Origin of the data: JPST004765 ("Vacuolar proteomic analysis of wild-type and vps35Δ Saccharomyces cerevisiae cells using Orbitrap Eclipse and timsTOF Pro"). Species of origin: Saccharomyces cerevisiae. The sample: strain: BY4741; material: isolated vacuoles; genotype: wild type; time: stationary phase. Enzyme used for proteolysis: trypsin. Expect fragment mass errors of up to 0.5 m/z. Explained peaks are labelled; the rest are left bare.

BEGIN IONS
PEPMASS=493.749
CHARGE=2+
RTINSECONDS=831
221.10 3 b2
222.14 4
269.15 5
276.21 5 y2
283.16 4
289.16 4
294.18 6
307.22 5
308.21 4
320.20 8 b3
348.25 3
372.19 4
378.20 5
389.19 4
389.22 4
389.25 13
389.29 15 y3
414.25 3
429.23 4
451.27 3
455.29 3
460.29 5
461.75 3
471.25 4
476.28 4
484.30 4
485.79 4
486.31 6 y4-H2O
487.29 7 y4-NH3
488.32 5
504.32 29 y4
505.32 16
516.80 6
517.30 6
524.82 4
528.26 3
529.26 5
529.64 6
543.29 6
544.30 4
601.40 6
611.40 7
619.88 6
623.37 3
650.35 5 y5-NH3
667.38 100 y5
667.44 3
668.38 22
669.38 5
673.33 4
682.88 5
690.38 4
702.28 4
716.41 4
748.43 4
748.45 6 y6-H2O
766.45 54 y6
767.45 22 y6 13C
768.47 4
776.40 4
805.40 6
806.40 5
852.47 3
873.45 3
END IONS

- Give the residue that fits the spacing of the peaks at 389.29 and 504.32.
  Between the peaks lies a gap of 115.03, matching aspartate (D), for which the residue mass is 115.03.

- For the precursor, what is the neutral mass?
  985.483 Da, found by subtracting 1.00728 from the m/z and multiplying the difference by 2.

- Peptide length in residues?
  The peptide is 8 residues long.

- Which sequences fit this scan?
  GYVYDLTR, very strong, 99%

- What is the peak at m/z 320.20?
  m/z 320.20 corresponds to b3, i.e. the first 3 residues (GYV), charge 1+.